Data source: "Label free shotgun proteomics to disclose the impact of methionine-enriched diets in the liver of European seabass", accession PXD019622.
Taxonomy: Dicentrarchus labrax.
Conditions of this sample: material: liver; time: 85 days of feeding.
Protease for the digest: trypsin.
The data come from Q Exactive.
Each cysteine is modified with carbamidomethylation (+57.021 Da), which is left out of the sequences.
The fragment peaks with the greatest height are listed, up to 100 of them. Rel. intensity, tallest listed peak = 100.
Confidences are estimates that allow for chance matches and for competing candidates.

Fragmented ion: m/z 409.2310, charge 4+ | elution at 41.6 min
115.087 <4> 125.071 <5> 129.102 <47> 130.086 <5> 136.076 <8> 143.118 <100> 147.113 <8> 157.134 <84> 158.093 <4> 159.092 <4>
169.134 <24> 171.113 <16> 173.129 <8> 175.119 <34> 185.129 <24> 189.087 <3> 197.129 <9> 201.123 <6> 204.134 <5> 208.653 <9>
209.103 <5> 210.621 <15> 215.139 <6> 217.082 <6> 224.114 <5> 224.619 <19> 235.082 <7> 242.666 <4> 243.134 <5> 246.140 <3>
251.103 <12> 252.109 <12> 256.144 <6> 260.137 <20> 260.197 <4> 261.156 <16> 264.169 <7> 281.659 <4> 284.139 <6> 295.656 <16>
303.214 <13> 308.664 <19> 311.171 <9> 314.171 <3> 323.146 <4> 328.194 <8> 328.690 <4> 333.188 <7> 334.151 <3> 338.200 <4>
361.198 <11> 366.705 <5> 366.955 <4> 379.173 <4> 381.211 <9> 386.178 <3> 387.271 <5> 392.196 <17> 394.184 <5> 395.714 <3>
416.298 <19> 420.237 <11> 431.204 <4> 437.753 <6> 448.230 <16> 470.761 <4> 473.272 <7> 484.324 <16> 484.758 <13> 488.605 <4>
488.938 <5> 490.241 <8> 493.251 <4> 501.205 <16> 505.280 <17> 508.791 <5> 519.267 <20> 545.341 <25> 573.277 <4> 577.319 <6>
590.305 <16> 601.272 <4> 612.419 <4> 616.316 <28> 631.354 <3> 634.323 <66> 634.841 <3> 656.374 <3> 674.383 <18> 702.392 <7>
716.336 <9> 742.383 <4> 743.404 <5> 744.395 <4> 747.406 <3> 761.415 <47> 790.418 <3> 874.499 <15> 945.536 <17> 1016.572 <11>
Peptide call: GLPVNHAALSEELKR
Posterior probability: 0.99
Mods: none
Elemental formula: C71H120N22O22
Theoretical neutral mass: 1632.8948 Da
Precursor mass error: +0.1 ppm
Matched intensity: 39%
Bond coverage: 11 of 14
Protein's organism: Dicentrarchus labrax
Precursor neutral mass: 1632.895 Da
Order not shown by the fragments: G1-L2, P3-N5
Matched peaks: a2 at 143.118 | y1-NH3 at 158.093 | b2 at 171.113 | y1 at 175.119 | y3++ at 208.653 | y4-H2O++ at 264.169 | y2 at 303.214 | PVN internal at 311.171 | NHA internal at 323.146 | y5-H2O++ at 328.690 | y13++++ at 366.705 | y13++++ isotope at 366.955 | y6++ at 381.211 | NHAA internal at 394.184 | y3 at 416.298 | y7++ at 437.753 | PVNH internal at 448.230 | y8++ at 473.272 | y13+++ at 488.605 | y13+++ isotope at 488.938 | y9++ at 508.791 | PVNHA internal at 519.267 | y4 at 545.341 | y10++ at 577.319 | PVNHAA internal at 590.305 | y5-H2O at 656.374 | y5 at 674.383 | y6-H2O at 743.404 | y6-NH3 at 744.395 | y6 at 761.415 | y7 at 874.499 | y8 at 945.536 | y9 at 1016.572